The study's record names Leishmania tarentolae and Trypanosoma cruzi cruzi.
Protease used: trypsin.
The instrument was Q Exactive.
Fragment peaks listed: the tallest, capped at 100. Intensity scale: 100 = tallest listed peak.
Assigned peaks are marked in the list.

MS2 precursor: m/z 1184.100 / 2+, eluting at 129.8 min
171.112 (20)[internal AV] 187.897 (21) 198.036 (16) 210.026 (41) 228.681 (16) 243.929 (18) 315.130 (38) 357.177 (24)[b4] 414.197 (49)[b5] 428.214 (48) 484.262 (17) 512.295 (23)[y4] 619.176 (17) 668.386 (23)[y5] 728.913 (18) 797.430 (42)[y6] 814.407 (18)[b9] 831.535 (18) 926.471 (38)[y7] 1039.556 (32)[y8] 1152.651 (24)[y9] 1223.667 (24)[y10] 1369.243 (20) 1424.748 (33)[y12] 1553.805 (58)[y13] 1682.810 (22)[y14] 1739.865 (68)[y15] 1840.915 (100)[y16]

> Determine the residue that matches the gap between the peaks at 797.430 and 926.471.
The interval measures 129.041 and matches glutamate (E), residue mass 129.043.

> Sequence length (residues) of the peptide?
A total of 22 residues.

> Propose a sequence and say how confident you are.
- AAVDGITGEESNALLEERFFAK | 0.99